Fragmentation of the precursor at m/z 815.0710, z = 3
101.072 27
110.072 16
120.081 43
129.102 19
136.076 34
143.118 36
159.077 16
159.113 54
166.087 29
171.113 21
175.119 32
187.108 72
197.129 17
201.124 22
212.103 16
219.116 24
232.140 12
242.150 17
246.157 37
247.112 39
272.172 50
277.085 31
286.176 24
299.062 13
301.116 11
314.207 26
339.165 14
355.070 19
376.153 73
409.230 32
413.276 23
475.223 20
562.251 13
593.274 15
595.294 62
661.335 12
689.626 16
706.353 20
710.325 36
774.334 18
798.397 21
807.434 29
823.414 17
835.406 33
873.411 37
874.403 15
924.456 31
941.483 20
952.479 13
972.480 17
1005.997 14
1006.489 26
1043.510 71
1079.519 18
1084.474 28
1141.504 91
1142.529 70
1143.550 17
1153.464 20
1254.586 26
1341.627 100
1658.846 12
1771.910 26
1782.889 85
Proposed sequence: SVVM[Oxidation]EVLGTAVSIGC[Carbamidomethyl]TIDGEHPR (99%)
Molecular formula: C102H171N29O36S2
Error: +1.2 ppm
Bond coverage: 17 of 22
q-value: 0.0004
Order not shown by the fragments: S1-V2, G8-V11, G19-E20
Peak identities: y1 = 175.12; y2 = 272.17; y3 = 409.23; y5 = 595.29; y6 = 710.33; y7 = 823.41; y8 = 924.46; y9 = 1084.47; y10 = 1141.50; y11 = 1254.59; y12 = 1341.63; y16(2+) = 835.41; y17 = 1782.89; y18(2+) = 941.48; y19(2+) = 1006.00; y20(2+) = 1079.52; b2 = 187.11; b3 = 286.18; b5 = 562.25; b6 = 661.34; a2 = 159.11; internal LG-28 = 143.12; internal GT = 159.08; internal LG = 171.11; internal SI = 201.12; internal VM[Oxidation]-28 = 219.12; internal VM[Oxidation] = 247.11; internal M[Oxidation]E = 277.09; internal VM[Oxidation]E = 376.15; internal VVM[Oxidation]E = 475.22; Imm-H = 110.07

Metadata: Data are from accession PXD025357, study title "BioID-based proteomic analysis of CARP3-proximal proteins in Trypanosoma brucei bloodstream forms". This sample is of Trypanosoma brucei origin. Conditions of this sample: material: cells; time: bloodstream form. Enzyme: trypsin. Analysis was carried out on Q Exactive. Multiply charged fragments may be listed at their singly charged m/z, since the data were charge-deconvoluted.